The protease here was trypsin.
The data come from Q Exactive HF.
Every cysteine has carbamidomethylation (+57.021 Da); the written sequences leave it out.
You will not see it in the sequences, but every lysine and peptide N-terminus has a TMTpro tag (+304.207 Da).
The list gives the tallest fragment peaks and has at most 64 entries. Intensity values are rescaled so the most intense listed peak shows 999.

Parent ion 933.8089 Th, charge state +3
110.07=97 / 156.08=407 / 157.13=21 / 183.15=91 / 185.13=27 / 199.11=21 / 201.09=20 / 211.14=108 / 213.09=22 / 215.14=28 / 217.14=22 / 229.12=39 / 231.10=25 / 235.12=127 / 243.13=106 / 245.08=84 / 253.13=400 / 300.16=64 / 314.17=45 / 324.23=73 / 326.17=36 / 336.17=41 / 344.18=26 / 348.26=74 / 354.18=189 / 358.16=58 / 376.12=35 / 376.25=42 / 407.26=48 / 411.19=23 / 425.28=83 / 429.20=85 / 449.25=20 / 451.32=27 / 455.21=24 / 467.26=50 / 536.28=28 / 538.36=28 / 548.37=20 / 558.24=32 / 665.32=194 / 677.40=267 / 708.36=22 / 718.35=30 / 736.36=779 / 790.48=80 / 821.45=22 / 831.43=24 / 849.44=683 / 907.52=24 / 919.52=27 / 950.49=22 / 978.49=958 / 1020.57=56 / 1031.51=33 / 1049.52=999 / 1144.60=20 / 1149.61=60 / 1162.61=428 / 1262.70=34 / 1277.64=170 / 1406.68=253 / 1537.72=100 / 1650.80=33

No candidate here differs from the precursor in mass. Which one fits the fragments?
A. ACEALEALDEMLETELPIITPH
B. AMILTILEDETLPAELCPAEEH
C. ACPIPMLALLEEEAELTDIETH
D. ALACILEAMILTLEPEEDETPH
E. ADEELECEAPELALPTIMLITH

Result: A, ACEALEALDEMLETELPIITPH.

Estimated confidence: 99%
What each peak is:
110.07: imm H
156.08: y1
157.13: internal-AL-CO
183.15: internal-LP-CO
185.13: internal-AL
199.11: internal-TP
201.09: internal-EA
211.14: internal-LP
213.09: internal-ET-H2O
215.14: internal-IT
229.12: internal-LD
231.10: internal-ET
235.12: y2-H2O
243.13: internal-LE
245.08: internal-DE
253.13: y2
300.16: internal-ALD
314.17: internal-EAL
324.23: internal-LPI
326.17: internal-LET-H2O
336.17: y3-H2O
344.18: internal-LET
348.26: a1
354.18: y3
358.16: internal-LDE
376.12: internal-DEM
376.25: b1
425.28: internal-PIIT
429.20: internal-EALD
449.25: y4-H2O
467.26: y4
536.28: b2
665.32: b3
677.40: y6
708.36: a4
718.35: b4-H2O
736.36: b4
790.48: y7
821.45: a5
831.43: b5-H2O
849.44: b5
919.52: y8
950.49: a6
978.49: b6
1020.57: y9
1031.51: b7-H2O
1049.52: b7
1144.60: b8-H2O
1149.61: y10
1162.61: b8
1262.70: y11
1277.64: b9
1406.68: b10
1537.72: b11
1650.80: b12